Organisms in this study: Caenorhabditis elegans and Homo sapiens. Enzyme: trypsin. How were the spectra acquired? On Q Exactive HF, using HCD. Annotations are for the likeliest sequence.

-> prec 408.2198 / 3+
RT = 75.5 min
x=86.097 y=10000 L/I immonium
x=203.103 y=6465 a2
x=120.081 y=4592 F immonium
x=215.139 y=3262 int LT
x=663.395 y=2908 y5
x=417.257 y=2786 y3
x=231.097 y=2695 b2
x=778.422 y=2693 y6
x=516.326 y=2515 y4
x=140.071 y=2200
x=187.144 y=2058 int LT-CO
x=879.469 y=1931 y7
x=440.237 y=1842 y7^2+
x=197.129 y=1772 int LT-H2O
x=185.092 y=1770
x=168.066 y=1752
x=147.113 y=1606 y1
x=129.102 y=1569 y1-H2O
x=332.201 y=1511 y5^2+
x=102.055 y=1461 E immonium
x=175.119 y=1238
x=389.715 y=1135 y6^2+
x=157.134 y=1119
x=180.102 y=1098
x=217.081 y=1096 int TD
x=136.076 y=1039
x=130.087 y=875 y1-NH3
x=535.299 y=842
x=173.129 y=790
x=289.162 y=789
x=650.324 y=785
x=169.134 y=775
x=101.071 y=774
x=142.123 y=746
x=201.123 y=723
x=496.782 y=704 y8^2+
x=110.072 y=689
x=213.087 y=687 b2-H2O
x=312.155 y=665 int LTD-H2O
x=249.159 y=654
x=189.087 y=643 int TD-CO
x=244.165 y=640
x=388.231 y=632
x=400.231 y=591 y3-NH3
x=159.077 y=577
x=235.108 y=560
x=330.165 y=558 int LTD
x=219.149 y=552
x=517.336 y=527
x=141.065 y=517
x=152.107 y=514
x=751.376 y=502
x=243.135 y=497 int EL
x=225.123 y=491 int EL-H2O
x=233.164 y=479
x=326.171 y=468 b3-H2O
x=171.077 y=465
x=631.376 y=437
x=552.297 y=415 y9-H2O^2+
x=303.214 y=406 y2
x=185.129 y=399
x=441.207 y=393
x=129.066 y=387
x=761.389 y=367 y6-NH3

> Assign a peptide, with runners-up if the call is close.
TELTDFVNRK (confidence 0.99)

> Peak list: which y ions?
y1, y2, y3, y4, y5, y6, y7 and y8.